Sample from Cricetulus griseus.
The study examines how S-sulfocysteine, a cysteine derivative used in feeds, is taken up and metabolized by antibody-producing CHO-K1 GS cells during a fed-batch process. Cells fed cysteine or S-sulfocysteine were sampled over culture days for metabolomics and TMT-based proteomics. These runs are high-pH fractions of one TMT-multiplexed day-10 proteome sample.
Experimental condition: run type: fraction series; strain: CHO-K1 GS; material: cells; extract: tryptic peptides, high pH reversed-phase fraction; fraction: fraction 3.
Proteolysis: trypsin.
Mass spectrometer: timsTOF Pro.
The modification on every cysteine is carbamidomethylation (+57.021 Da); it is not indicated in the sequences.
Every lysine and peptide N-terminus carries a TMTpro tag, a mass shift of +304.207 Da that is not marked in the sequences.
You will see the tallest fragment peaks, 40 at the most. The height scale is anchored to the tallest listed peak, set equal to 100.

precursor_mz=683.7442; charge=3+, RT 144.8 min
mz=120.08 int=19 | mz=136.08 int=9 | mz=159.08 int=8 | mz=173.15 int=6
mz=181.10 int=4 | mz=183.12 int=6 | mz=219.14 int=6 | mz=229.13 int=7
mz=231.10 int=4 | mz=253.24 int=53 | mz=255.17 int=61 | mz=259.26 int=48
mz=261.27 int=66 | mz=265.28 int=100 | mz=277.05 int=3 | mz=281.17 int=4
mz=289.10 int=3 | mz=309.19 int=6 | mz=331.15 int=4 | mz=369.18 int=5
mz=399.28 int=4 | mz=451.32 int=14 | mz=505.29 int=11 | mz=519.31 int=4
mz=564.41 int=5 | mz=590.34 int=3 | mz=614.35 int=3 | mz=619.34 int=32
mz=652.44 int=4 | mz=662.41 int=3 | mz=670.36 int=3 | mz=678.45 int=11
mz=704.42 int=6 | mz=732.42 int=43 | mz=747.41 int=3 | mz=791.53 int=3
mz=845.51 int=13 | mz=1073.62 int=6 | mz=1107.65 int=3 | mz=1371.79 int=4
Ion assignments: {"y1": 451.32, "b2": 505.29, "y2": 564.41, "b3": 619.34, "y3": 678.45, "a4": 704.42, "b4": 732.42, "y4": 791.53, "b5": 845.51, "b7": 1073.62, "b10": 1371.79}
Likeliest peptide: AENLLLDANLNIK
Certainty: 99%
Formula: C79[13C]14H159N19[15N]4O27 | Calculated mass: 2048.2127 Da | Bonds covered: 9 of 12 | Measured neutral mass: 2048.211 Da | Order not fixed by the main ion series: A1-E2, L6-D7, A8-N9